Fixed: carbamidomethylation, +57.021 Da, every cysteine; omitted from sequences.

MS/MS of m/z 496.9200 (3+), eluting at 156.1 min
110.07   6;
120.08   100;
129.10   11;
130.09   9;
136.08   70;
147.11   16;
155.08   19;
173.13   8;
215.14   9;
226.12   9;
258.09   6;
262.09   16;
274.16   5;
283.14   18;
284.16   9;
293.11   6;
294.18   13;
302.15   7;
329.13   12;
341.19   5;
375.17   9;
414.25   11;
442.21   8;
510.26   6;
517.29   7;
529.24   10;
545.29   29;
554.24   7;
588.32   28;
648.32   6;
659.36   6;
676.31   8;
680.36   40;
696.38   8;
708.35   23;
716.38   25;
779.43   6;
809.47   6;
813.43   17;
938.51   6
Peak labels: 147.11 = y1+ +K; 588.32 = y5+; 659.36 = y6+ +A; 716.38 = y7+ +G; 813.43 = y8+ +P; 262.09 = b2+ +TC; 375.17 = b3+ +L; 529.24 = b5+ +PG; 676.31 = b6+ +F; 129.10 = y1-H2O+; 130.09 = y1-NH3+; 648.32 = a6+; 226.12 = internal-PGA; 302.15 = internal-PGF; 329.13 = internal-APC; 442.21 = internal-PCAI; 554.24 = internal-PGAPCA; 120.08 = imm F
Candidates, best first:
1) TCLPGFPGAPCAIK | 90%
Modifications: only the fixed ones
Chemical formula: C66H105N17O18S2
Monoisotopic mass: 1487.7265 Da
Bonds covered: 8 of 13
Protein's organism: Homo sapiens
Residues the ladder does not order: T1-C2, P4-G5, P10-I13
Likely also present: FYELELNIQGHK (3+, m/z 497.59): 341.19 = y3+; 696.38 = y6+; 809.47 = y7+; 938.51 = y8+

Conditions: The sample analysed here came from Homo sapiens. Recorded for this sample: strain: HEK293T; material: cells; method: Q Exactive, data-dependent MS/MS. Digestion was done with trypsin. Fragmentation: HCD.